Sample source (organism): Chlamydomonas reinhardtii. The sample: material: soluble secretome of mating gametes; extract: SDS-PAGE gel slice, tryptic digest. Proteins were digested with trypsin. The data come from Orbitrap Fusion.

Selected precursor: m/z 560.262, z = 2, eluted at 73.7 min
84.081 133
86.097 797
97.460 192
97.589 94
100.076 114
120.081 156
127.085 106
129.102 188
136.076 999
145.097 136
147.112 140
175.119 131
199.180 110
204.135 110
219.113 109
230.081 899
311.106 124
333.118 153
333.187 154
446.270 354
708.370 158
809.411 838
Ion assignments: 136.076 -> Y immonium, 809.411 -> y7, 86.097 -> L/I immonium, 446.270 -> y4, 708.370 -> y6, 120.081 -> F immonium, 333.187 -> y3, 175.119 -> y1, 311.106 -> b2
Potential peptides: {"YM(ox)TFDLGTR": "99%"}
Modified residues: oxidation on M2; Formula: C49H74N12O16S; Calculated monoisotopic mass: 1118.5066 Da; Backbone bonds with an ion: 5 of 8; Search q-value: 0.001; Protein: Uncharacterized protein (CHLRE_05g232100v5, A0A2K3DRX7); Organism: Chlamydomonas reinhardtii; Observed mass: 1118.509 Da